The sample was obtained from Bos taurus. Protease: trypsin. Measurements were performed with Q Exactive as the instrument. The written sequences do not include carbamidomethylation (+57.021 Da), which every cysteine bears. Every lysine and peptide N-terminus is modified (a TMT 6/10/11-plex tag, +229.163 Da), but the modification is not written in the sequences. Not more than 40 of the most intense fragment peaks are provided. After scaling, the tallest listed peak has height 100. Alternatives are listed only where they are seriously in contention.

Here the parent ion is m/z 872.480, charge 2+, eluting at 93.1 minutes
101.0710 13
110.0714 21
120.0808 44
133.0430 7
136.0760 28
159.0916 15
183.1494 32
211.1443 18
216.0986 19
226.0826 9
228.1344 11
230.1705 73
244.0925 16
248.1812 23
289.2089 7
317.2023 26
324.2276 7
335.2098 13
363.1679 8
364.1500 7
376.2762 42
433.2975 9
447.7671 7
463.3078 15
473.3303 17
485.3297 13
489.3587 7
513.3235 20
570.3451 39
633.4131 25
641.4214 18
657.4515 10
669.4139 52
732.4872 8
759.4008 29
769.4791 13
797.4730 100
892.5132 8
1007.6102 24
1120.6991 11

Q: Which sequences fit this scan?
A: SPVGVQPILNENTF
Probability: 99%

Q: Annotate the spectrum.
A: immonium Q = 101.07; immonium F = 120.08; internal-PI-CO = 183.15; internal-PI = 211.14; internal-NT = 216.10; internal-NE-H2O = 226.08; internal-VQ = 228.13; whole tag = 230.17; internal-NE = 244.09; a1+ = 289.21; b1+ = 317.20; internal-PIL = 324.23; y3-H2O+ = 363.17; y3-NH3+ = 364.15; a3+ = 485.33; b3+ = 513.32; b4+ = 570.35; a5+ = 641.42; b5+ = 669.41; a6+ = 769.48; b6+ = 797.47; b8+ = 1007.61; b9+ = 1120.70

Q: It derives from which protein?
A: Haptoglobin (HP, Q2TBU0), residues 321 to 334.

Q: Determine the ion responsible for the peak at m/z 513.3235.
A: The ion b3+ accounts for m/z 513.3235: the first 3 residues (SPV), charge 1+.

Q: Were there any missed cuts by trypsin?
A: No, none.

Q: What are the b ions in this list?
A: b1, b3, b4, b5, b6, b8 and b9.